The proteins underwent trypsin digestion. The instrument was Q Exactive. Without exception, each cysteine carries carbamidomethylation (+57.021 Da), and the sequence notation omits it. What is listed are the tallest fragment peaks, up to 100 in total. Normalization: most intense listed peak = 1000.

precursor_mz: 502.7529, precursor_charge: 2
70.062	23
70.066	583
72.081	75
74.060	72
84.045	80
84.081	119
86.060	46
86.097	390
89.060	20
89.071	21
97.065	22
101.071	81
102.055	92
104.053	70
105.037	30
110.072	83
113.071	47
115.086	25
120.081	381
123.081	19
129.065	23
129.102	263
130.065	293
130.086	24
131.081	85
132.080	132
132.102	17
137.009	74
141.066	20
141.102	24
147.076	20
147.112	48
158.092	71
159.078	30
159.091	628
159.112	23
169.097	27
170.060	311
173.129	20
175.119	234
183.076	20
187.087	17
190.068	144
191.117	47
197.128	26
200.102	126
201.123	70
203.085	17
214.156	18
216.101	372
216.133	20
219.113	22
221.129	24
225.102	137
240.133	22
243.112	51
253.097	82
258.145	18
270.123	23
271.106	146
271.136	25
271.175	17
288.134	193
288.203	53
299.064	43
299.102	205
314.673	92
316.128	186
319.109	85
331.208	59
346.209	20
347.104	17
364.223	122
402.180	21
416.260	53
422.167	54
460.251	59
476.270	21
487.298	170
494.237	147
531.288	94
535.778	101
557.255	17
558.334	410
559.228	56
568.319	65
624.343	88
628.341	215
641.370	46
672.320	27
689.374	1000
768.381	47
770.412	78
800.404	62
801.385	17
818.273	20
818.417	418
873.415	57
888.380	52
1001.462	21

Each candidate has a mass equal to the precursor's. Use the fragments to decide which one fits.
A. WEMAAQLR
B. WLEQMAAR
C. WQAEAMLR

Result: A, WEMAAQLR.

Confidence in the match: 99%
Peak identities: 689.37 is y6, 159.09 is immonium W, 818.42 is y7, 558.33 is y5, 86.10 is immonium L/I, 175.12 is y1, 288.13 is a2, 316.13 is b2, 487.30 is y4, 494.24 is precursor-NH3++, 102.06 is immonium E, 101.07 is immonium Q, 84.05 is immonium E-H2O, 158.09 is y1-NH3, 104.05 is immonium M, 800.40 is y7-H2O, 288.20 is y2, 416.26 is y3, 402.18 is int. MAAQ, 271.18 is y2-NH3, 801.39 is y7-NH3